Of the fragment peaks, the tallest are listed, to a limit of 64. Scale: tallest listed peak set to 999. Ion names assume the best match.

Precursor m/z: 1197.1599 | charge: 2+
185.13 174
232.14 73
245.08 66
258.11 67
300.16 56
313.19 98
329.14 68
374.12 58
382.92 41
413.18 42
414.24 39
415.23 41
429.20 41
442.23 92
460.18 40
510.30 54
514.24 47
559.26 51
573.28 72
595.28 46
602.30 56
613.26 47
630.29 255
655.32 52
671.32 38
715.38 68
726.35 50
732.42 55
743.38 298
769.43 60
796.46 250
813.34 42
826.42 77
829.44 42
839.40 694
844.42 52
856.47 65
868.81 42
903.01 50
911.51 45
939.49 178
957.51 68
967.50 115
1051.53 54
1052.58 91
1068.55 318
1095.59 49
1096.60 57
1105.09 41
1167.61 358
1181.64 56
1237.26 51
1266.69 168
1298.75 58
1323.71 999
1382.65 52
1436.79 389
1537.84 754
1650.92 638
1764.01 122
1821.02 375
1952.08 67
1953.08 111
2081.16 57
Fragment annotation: [(232.14, "y2 +GR"), (595.28, "y5 +SFE"), (839.40, "y7 +PF"), (967.50, "y8 +K"), (1068.55, "y9 +T"), (1167.61, "y10 +V"), (1266.69, "y11 +V"), (1323.71, "y12 +G"), (1436.79, "y13 +I"), (1537.84, "y14 +T"), (769.43, "y14^2"), (1650.92, "y15 +L"), (1764.01, "y16 +I"), (1821.02, "y17 +G"), (1952.08, "y18 +M"), (1105.09, "y20^2 +QE"), (185.13, "b2 +IA"), (313.19, "b3 +Q"), (442.23, "b4 +E"), (573.28, "b5 +M"), (630.29, "b6 +G"), (743.38, "b7 +I"), (856.47, "b8 +L"), (957.51, "b9 +T"), (1051.53, "y9-NH3"), (613.26, "b6-NH3"), (726.35, "b7-NH3"), (939.49, "b9-H2O"), (1052.58, "b10-H2O"), (602.30, "a6"), (715.38, "a7"), (258.11, "internal-QE"), (329.14, "internal-AQE"), (460.18, "internal-AQEM"), (1953.08, "y18 iso1")]
Matches:
* IAQEMGILTIGVVTKPFSFEGR, high
Calculated monoisotopic mass: 2392.2825 Da | Mass error: +9.5 ppm | Intensity explained: 81% | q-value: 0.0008 | Protein: Cell division protein FtsZ (ftsZ, E6MGC4) | Taxon: Pseudoramibacter alactolyticus

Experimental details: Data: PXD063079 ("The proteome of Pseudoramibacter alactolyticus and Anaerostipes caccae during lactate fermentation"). The study covers Anaerostipes caccae and Pseudoramibacter alactolyticus. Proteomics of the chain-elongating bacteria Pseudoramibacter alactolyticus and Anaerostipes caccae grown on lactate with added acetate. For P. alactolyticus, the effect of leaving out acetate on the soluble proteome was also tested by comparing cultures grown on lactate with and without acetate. Sample details: material: cells; time: mid-exponential phase. The protease used was trypsin. Instrument: Q Exactive; fragmentation: HCD.